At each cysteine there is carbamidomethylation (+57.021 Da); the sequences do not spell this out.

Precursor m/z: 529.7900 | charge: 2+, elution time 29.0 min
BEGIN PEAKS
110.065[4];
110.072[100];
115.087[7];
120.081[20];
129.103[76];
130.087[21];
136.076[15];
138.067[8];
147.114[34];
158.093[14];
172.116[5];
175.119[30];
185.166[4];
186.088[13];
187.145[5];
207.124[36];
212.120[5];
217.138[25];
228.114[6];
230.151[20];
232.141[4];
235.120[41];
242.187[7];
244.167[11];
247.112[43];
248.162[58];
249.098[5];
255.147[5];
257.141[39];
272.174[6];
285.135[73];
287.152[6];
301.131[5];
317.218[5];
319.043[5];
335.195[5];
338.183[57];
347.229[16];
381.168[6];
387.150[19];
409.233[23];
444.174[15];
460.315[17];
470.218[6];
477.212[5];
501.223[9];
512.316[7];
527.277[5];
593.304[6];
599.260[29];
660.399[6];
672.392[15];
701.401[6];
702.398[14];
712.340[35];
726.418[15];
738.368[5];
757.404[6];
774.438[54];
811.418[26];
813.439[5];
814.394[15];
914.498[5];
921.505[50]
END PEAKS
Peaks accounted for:
- 110.072: imm. H
- 120.081: imm. F
- 129.103: y1-H2O+
- 130.087: y1-NH3+
- 147.114: y1+
- 158.093: internal NA-CO
- 186.088: internal NA
- 230.151: y2-H2O+
- 248.162: y2+
- 257.141: a2+
- 285.135: b2+
- 347.229: y3+
- 381.168: b3-H2O+
- 460.315: y4+
- 470.218: b4+
- 599.260: b5+
- 660.399: y6+
- 712.340: b6+
- 757.404: y7-NH3+
- 774.438: y7+
- 811.418: b7+
- 921.505: y8+
Interpretation: HFNAEIVTK (prob. 90%)
PTMs: none; Chemical formula: C48H75N13O14; Error: +9.3 ppm; Bond coverage: 8 of 8; From protein: U5 small nuclear ribonucleoprotein 200 kDa helicase (SNRNP200, O75643); Order not fixed by the main ion series: none

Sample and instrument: The biological material was derived from Homo sapiens. Fragmentation was done with HCD.